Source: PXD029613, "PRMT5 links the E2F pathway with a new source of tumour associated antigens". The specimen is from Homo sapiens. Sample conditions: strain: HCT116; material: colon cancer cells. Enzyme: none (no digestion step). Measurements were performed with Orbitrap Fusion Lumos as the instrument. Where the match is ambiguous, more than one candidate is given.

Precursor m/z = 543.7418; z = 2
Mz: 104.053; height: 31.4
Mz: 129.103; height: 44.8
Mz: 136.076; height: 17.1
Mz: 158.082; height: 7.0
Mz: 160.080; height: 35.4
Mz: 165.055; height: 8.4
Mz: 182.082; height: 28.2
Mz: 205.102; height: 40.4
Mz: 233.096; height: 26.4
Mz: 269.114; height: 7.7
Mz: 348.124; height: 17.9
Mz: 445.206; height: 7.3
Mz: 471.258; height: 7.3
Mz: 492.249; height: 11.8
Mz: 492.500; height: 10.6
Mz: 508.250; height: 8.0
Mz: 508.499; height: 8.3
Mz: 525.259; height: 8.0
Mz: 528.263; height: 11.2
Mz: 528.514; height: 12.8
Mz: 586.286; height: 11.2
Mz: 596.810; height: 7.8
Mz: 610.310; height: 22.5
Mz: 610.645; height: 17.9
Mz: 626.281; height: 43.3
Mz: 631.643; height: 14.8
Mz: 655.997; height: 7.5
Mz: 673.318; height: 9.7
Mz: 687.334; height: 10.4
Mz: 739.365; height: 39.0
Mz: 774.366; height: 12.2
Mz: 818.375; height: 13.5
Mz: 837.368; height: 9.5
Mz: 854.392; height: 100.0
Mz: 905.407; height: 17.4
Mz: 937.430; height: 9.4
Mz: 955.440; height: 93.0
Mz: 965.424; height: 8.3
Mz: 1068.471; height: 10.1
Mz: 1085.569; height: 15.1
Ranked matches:
- MTDIKNDSY - 99%
Modifications: none
Elemental formula: C45H71N11O18S
Monoisotopic mass: 1085.4699 Da
Precursor mass error: -0.8 ppm
Intensity explained: 62%
Bond coverage: 6 of 8
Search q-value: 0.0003
Taxon: Homo sapiens
Residues whose order the peaks leave open: K5-D7
Assignments: 182.082 = y1 +Y, 269.114 = y2 +S, 626.281 = y5 +KND, 739.365 = y6 +I, 854.392 = y7 +D, 955.440 = y8 +T, 233.096 = b2 +MT, 348.124 = b3 +D, 818.375 = b7, 905.407 = b8 +S, 837.368 = y7-NH3, 937.430 = y8-H2O, 205.102 = a2, 445.206 = int. KNDS, 471.258 = int. DIKN, 104.053 = imm M, 136.076 = imm Y